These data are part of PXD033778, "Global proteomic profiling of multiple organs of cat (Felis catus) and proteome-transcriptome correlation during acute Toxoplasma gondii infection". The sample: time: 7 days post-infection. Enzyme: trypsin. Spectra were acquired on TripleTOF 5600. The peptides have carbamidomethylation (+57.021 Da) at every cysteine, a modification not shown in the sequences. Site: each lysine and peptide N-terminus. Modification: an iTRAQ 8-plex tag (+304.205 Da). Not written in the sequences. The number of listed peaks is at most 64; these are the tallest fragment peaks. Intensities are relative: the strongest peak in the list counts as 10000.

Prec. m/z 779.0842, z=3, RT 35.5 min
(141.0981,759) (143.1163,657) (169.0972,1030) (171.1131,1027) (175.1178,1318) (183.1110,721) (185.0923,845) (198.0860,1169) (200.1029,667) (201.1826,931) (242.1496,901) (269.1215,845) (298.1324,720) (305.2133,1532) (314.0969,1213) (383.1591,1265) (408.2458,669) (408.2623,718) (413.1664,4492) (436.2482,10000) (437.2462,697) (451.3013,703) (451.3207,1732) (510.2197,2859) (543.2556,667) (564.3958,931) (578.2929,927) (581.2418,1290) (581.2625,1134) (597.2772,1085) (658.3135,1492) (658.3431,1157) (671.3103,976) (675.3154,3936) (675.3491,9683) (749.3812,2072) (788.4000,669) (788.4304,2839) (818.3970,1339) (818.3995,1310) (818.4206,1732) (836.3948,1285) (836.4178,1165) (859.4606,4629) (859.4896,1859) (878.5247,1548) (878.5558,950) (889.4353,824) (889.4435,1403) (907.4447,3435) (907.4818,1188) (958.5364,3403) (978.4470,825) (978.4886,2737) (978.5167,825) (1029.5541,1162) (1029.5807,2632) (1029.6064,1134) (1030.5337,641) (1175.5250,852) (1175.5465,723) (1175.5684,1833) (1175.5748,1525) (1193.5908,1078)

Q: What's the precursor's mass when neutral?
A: Result 2334.231 Da; calc: (m/z − 1.00728) × 3.

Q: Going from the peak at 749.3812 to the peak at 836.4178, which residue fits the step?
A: Spacing 87.0366 -> serine (S), residue mass 87.0320.

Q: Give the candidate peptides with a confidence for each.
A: MPSESAAQSLAVALPSSQTR
Reliability: confident, 99%
Alternatives: nothing close

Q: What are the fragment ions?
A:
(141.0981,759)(unassigned) (143.1163,657)(unassigned) (169.0972,1030)(unassigned) (171.1131,1027)(internal AV) (175.1178,1318)(y(1)+) (183.1110,721)(unassigned) (185.0923,845)(internal PS) (198.0860,1169)(unassigned) (200.1029,667)(internal AQ) (201.1826,931)(unassigned) (242.1496,901)(internal AVA) (269.1215,845)(unassigned) (298.1324,720)(unassigned) (305.2133,1532)(cleaved tag) (314.0969,1213)(unassigned) (383.1591,1265)(unassigned) (408.2458,669)(unassigned) (408.2623,718)(a(1)+) (413.1664,4492)(unassigned) (436.2482,10000)(b(1)+) (437.2462,697)(unassigned) (451.3013,703)(unassigned) (451.3207,1732)(unassigned) (510.2197,2859)(unassigned) (543.2556,667)(unassigned) (564.3958,931)(unassigned) (578.2929,927)(y(5)+) (581.2418,1290)(unassigned) (581.2625,1134)(unassigned) (597.2772,1085)(unassigned) (658.3135,1492)(y(6)-NH3+) (658.3431,1157)(unassigned) (671.3103,976)(unassigned) (675.3154,3936)(unassigned) (675.3491,9683)(y(6)+) (749.3812,2072)(b(4)+) (788.4000,669)(unassigned) (788.4304,2839)(y(7)+) (818.3970,1339)(unassigned) (818.3995,1310)(b(5)-H2O+) (818.4206,1732)(unassigned) (836.3948,1285)(unassigned) (836.4178,1165)(b(5)+) (859.4606,4629)(y(8)+) (859.4896,1859)(unassigned) (878.5247,1548)(unassigned) (878.5558,950)(unassigned) (889.4353,824)(b(6)-H2O+) (889.4435,1403)(unassigned) (907.4447,3435)(b(6)+) (907.4818,1188)(unassigned) (958.5364,3403)(y(9)+) (978.4470,825)(unassigned) (978.4886,2737)(b(7)+) (978.5167,825)(unassigned) (1029.5541,1162)(unassigned) (1029.5807,2632)(y(10)+) (1029.6064,1134)(unassigned) (1030.5337,641)(unassigned) (1175.5250,852)(unassigned) (1175.5465,723)(unassigned) (1175.5684,1833)(b(9)-H2O+) (1175.5748,1525)(unassigned) (1193.5908,1078)(b(9)+)

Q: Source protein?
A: Pleiotropic regulator 1 (PLRG1, A0ABI7Z1P8), residues 117 to 136.

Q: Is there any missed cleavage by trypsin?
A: The peptide contains none.

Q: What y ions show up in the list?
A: y1, y5, y6, y7, y8, y9 and y10.

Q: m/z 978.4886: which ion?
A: That's b(7)+ at m/z 978.4886, in other words the first 7 residues (MPSESAA), charge 1+.